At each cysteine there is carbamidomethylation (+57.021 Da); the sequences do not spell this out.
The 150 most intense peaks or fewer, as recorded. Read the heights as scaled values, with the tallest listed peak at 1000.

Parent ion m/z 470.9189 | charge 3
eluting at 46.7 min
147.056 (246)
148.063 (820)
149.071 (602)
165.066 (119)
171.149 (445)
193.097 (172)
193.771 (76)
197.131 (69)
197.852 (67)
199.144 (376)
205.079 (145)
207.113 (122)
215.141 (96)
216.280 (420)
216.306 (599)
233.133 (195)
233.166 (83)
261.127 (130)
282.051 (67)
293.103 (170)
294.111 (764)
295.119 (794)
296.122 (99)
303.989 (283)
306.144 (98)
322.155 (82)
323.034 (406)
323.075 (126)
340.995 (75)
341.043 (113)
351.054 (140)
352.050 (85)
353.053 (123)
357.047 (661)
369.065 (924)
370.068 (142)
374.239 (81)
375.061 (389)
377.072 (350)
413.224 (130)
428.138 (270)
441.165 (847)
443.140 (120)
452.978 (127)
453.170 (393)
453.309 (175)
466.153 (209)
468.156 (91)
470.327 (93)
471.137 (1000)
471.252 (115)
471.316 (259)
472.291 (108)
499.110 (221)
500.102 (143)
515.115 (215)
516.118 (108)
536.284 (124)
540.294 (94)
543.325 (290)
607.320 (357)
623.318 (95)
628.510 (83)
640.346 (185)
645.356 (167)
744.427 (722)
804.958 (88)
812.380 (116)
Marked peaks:
  207.113 y3++
  640.346 y5
  540.294 y10++
  261.127 b2
  623.318 y5-NH3
  233.133 a2
Peptide call: M[Oxidation]LAPASALNIHEK - 90%
PTMs: oxidation on M1 | Monoisotopic mass: 1409.7337 Da | Precursor mass error: +0.8 ppm | Explained intensity: 5% | Taxon: Danio rerio | Measured neutral mass: 1409.735 Da | Order not fixed by the main ion series: M1-L2, P4-L8, N9-I10, H11-K13

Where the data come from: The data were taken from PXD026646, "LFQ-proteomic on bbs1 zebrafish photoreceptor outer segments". Origin (species): Danio rerio. Sample details: material: photoreceptor outer segments (retina); genotype: bbs1 knockout; time: adult, 5 months; extract: sucrose gradient enriched outer segments. The proteins underwent trypsin digestion. Which instrument and fragmentation? Q Exactive HF and HCD.